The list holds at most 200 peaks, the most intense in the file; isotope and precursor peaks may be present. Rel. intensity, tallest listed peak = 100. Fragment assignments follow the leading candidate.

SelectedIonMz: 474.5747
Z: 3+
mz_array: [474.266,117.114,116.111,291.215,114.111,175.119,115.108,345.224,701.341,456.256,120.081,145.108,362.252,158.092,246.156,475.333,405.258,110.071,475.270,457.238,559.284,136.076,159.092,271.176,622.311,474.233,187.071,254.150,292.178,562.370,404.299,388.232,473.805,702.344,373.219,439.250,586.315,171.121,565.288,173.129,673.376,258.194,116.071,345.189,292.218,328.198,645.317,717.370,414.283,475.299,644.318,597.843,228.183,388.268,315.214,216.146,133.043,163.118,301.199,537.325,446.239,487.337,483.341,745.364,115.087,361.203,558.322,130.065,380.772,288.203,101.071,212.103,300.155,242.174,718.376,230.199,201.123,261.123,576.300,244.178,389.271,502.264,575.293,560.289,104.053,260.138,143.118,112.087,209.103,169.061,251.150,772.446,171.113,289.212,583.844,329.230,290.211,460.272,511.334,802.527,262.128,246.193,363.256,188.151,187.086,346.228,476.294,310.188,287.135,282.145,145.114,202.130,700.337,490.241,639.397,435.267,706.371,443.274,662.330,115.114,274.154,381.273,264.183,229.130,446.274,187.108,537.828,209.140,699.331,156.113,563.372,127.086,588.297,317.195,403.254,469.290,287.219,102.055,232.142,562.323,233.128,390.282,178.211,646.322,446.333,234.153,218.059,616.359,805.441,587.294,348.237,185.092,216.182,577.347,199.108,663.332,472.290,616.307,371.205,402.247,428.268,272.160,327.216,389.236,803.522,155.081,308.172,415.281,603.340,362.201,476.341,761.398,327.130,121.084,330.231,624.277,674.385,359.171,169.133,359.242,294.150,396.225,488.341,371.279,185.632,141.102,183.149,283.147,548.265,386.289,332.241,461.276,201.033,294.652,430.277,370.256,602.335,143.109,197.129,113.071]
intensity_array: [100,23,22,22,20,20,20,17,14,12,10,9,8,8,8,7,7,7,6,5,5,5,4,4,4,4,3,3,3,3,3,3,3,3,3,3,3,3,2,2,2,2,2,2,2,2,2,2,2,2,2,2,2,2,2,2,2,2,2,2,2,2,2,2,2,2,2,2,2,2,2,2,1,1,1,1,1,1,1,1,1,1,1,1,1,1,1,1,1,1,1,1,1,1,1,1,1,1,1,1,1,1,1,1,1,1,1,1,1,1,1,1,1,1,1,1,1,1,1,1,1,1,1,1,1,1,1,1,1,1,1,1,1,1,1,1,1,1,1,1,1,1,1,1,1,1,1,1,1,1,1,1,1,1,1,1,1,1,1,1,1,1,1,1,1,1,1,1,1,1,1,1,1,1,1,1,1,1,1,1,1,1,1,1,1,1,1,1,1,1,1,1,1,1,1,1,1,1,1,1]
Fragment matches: 291.215: y1 +K(itraq4), 405.258: y2 +N, 565.288: y3 +C(cam), 622.311: y4 +G, 292.178: b1 +(itraq4)-F, 439.250: b2 +F, 586.315: b3 +F, 701.341: b4 +D, 388.232: y2-NH3, 548.265: y3-NH3, 264.183: a1, 558.322: a3, 120.081: immonium F, 133.043: immonium C(cam), 145.108: whole tag, 114.111: reporter ion, 115.108: reporter ion, 115.114: reporter ion, 116.111: reporter ion, 117.114: reporter ion, 121.084: immonium F+i, 292.218: y1+i, 389.236: y2-NH3+i, 702.344: b4+i
Assignment: (itraq4)-FFFDVGC(cam)NK(itraq4) [firm]
Mods: an iTRAQ 4-plex tag on the N-terminus, carbamidomethylation on C7 and an iTRAQ 4-plex tag on K9
Error: -2.1 ppm
Intensity explained: 30%
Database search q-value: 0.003
Source protein: Transcriptional regulator protein Pur-beta (Purb, O35295)
Residues the ladder does not order: none

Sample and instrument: The sample was sourced from Mus musculus. Recorded for this sample: material: sperm; itraq mix: Cmtm4 knockout and wild type. Proteins were digested with trypsin. Analysis was carried out on Q Exactive.